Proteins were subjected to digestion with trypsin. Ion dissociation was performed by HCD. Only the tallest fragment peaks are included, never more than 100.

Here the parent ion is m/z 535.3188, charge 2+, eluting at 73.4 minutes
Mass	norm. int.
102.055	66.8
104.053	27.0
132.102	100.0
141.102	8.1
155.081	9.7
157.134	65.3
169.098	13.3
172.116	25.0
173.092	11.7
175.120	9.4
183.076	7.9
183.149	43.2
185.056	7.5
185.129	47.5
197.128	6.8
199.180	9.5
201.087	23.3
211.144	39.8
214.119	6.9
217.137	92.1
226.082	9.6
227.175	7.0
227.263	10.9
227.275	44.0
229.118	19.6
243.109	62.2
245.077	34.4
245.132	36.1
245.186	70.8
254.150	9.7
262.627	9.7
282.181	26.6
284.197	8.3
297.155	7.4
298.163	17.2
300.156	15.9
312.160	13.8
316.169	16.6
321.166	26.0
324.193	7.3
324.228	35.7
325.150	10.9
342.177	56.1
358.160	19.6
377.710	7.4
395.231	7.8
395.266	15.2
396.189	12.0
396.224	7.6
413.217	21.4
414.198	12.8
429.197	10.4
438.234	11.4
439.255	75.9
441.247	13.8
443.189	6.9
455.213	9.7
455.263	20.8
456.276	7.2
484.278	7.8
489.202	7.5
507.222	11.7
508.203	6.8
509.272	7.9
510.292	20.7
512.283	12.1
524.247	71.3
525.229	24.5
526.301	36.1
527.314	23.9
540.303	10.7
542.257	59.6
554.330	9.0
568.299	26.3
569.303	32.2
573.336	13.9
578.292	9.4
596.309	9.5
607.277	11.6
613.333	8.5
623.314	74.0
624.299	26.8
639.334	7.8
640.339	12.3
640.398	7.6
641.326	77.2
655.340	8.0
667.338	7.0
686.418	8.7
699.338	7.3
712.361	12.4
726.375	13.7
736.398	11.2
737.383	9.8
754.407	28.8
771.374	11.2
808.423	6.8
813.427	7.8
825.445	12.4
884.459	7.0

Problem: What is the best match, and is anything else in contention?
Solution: EAVNQVIALL (firm)

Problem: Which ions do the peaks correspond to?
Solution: 132.102 -> y1, 245.186 -> y2, 201.087 -> b2, 300.156 -> b3, 414.198 -> b4, 542.257 -> b5, 641.326 -> b6, 754.407 -> b7, 825.445 -> b8, 227.175 -> y2-H2O, 183.076 -> b2-H2O, 396.189 -> b4-H2O, 524.247 -> b5-H2O, 525.229 -> b5-NH3, 623.314 -> b6-H2O, 624.299 -> b6-NH3, 736.398 -> b7-H2O, 737.383 -> b7-NH3, 808.423 -> b8-NH3, 102.055 -> a1, 173.092 -> a2, 613.333 -> a6, 284.197 -> internal VIA, 342.177 -> internal VNQ, 413.217 -> internal AVNQ, 441.247 -> internal VNQV, 455.263 -> internal NQVI